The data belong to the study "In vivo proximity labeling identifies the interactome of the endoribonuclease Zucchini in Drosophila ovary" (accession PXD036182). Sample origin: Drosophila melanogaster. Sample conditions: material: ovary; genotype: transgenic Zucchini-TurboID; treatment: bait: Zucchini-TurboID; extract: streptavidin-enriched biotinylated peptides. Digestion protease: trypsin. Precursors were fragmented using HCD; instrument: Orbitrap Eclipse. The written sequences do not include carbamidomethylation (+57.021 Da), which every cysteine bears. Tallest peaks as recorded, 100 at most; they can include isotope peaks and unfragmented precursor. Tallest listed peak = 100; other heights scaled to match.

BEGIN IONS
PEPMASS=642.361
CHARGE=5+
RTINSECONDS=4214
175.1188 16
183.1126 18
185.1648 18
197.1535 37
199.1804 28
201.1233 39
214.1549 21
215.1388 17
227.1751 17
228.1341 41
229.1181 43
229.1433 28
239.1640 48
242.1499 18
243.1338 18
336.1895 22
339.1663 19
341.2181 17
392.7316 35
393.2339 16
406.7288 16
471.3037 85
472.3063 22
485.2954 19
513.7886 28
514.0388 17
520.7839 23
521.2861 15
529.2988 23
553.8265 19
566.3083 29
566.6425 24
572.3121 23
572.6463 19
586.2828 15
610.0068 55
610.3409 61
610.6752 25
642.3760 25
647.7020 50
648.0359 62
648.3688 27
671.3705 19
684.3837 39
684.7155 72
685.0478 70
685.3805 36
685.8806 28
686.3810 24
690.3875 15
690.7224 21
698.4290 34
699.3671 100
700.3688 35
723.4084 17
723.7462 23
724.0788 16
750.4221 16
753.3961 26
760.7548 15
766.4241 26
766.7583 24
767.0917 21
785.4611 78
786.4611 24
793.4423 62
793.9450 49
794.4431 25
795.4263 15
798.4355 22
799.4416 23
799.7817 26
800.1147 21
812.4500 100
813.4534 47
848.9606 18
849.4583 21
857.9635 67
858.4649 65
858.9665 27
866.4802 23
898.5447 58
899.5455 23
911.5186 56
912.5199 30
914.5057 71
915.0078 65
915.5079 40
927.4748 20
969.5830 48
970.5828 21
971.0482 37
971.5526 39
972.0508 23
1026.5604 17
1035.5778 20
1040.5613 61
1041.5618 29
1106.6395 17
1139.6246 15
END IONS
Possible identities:
#1 LDDKNLLVEVQLLESKTYHALSNLPKAR (prob. 99%)
Formula: C143H239N39O44
Theoretical neutral mass: 3206.7663 Da
Explained intensity: 76%
Bonds covered: 18 of 27
Taxon: Drosophila melanogaster
Precursor neutral mass: 3206.769 Da
Residues whose order the peaks leave open: L1-D2, D3-N5, S15-Y18, N23-L24, P25-A27
Identified fragments:
- y(1), 175.1188
- internal-LL-CO, 199.1804
- a(2), 201.1233
- internal-QL-CO, 214.1549
- internal-LE-CO, 215.1388
- internal-LL, 227.1751
- internal-NL, 228.1341
- b(2), 229.1181
- internal-QL, 242.1499
- internal-LE, 243.1338
- internal-NLL, 341.2181
- b(7)++, 406.7288
- y(4), 471.3037
- y(4) isotope, 472.3063
- y(9)++, 485.2954
- b(9)++, 520.7839
- b(9)++ isotope, 521.2861
- y(14)+++, 529.2988
- y(10)++, 553.8265
- y(15)+++, 572.3121
- y(15)+++ isotope, 572.6463
- b(5), 586.2828
- y(16)+++, 610.0068
- y(16)+++ isotope, 610.3409
- y(16)+++ 2nd isotope, 610.6752
- y(17)+++, 647.7020
- y(17)+++ isotope, 648.0359
- y(17)+++ 2nd isotope, 648.3688
- a(6), 671.3705
- y(18)+++, 690.3875
- y(18)+++ isotope, 690.7224
- y(6), 698.4290
- b(6), 699.3671
- b(6) isotope, 700.3688
- y(19)+++, 723.4084
- y(19)+++ isotope, 723.7462
- y(19)+++ 2nd isotope, 724.0788
- y(20)+++, 766.4241
- y(20)+++ isotope, 766.7583
- y(20)+++ 2nd isotope, 767.0917
- y(7), 785.4611
- y(7) isotope, 786.4611
- y(14)++, 793.4423
- y(14)++ isotope, 793.9450
- y(14)++ 2nd isotope, 794.4431
- b(7)-NH3, 795.4263
- y(21)+++, 799.4416
- y(21)+++ isotope, 799.7817
- y(21)+++ 2nd isotope, 800.1147
- b(7), 812.4500
- b(7) isotope, 813.4534
- y(15)-H2O++, 848.9606
- y(15)-NH3++, 849.4583
- y(15)++, 857.9635
- y(15)++ isotope, 858.4649
- y(15)++ 2nd isotope, 858.9665
- y(8), 898.5447
- y(8) isotope, 899.5455
- b(8), 911.5186
- b(8) isotope, 912.5199
- y(16)++, 914.5057
- y(16)++ isotope, 915.0078
- y(16)++ 2nd isotope, 915.5079
- y(9), 969.5830
- y(9) isotope, 970.5828
- y(17)++, 971.0482
- y(17)++ isotope, 971.5526
- y(17)++ 2nd isotope, 972.0508
- y(18)-NH3++, 1026.5604
- b(9), 1040.5613
- b(9) isotope, 1041.5618
- y(10), 1106.6395
- b(10), 1139.6246